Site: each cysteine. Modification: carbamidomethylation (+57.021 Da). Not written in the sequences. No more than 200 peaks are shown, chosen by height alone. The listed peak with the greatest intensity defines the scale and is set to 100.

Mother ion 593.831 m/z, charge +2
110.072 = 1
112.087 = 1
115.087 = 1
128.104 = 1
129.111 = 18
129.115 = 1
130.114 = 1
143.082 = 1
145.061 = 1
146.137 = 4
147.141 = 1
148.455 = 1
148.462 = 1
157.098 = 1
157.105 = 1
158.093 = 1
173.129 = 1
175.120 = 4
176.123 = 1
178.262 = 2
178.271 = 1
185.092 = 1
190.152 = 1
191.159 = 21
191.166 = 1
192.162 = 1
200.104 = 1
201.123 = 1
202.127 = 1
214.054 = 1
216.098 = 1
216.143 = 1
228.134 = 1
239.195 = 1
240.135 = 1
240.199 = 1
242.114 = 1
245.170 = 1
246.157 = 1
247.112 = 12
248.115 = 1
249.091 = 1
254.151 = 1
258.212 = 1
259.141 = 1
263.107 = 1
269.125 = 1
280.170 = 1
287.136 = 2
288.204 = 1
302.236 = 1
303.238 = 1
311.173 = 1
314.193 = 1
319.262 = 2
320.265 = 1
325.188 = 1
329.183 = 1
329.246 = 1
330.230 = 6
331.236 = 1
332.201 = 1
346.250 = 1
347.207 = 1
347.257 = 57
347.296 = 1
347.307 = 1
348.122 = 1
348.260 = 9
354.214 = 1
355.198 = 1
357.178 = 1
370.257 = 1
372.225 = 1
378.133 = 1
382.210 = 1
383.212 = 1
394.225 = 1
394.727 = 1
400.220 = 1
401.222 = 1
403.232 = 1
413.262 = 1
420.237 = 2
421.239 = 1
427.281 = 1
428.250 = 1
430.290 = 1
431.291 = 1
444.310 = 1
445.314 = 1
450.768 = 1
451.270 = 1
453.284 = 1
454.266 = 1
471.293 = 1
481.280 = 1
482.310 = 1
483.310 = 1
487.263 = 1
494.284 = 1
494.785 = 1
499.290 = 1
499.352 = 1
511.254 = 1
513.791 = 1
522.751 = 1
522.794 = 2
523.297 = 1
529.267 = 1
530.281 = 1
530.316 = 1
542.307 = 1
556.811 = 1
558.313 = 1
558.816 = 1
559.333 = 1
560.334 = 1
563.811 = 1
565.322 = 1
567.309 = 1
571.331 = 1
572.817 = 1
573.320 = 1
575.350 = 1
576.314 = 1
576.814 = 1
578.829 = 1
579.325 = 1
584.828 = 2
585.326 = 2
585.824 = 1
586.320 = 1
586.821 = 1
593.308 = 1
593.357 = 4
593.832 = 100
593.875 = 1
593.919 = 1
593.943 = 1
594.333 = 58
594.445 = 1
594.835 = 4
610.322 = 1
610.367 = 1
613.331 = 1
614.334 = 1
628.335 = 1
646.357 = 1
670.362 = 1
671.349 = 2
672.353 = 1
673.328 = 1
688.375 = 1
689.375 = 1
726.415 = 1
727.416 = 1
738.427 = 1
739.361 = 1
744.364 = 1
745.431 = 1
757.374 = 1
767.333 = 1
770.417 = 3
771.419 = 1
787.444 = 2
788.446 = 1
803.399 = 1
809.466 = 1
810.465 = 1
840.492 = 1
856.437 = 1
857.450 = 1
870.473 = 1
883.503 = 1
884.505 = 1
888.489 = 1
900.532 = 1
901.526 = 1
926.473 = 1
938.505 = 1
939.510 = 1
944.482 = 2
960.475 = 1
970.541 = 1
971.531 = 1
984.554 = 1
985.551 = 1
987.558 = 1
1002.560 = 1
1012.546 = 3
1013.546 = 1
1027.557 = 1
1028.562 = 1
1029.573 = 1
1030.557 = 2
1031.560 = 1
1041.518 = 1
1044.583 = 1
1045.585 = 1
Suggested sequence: AAGSIVEEVRR, probability 99%
PTMs: none; Theoretical neutral mass: 1185.6466 Da; Cleavages seen: 10 of 10; Organism: Rhizobium etli; Neutral mass: 1185.647 Da; Order not shown by the fragments: none
Peaks accounted for:
112.087	immonium R-NH3
115.087	a_2
129.115	immonium R
143.082	b_2
158.093	y_1-NH3
175.120	y_1
176.123	y_1 isotope
200.104	b_3
216.098	internal AGS
259.141	a_4
269.125	b_4-H2O
287.136	b_4
314.193	y_2-NH3
329.183	internal AGSI
372.225	a_5
382.210	b_5-H2O
383.212	b_5-H2O isotope
394.225	y_6²⁺
394.727	y_6²⁺ isotope
400.220	b_5
401.222	b_5 isotope
413.262	y_3-NH3
430.290	y_3
431.291	y_3 isotope
450.768	y_7²⁺
451.270	y_7²⁺ isotope
471.293	a_6
481.280	b_6-H2O
494.284	y_8²⁺
494.785	y_8²⁺ isotope
499.290	b_6
513.791	y_9-H2O²⁺
522.794	y_9²⁺
523.297	y_9²⁺ isotope
542.307	y_4-NH3
558.313	y_10²⁺
558.816	y_10²⁺ isotope
559.333	y_4
560.334	y_4 isotope
584.828	p-H2O²⁺
585.326	p-H2O²⁺ isotope
585.824	p-H2O²⁺ 2nd isotope
586.320	p-H2O²⁺ 3rd isotope
593.832	p²⁺
610.322	b_7-H2O
628.335	b_7
670.362	y_5-H2O
671.349	y_5-NH3
672.353	y_5-NH3 isotope
688.375	y_5
689.375	y_5 isotope
739.361	b_8-H2O
757.374	b_8
770.417	y_6-NH3
771.419	y_6-NH3 isotope
787.444	y_6
788.446	y_6 isotope
856.437	b_9
883.503	y_7-NH3
884.505	y_7-NH3 isotope
900.532	y_7
970.541	y_8-NH3
984.554	a_10
985.551	a_10 isotope
987.558	y_8
1012.546	b_10
1013.546	b_10 isotope
1027.557	y_9-NH3
1028.562	y_9-NH3 isotope
1029.573	y_9-NH3 2nd isotope
1044.583	y_9
1045.585	y_9 isotope

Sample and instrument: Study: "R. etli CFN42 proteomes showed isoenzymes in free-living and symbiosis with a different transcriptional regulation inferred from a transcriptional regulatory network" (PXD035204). In terms of species, the sample is from Rhizobium etli CFN 42. Experimental condition: strain: CFN42; material: free-living cells; setting: free-living culture; time: 6 h growth; medium: minimal medium with ammonium chloride and succinate. Enzymatic digestion was performed using trypsin. Mass spectrometer LTQ, fragmentation HCD.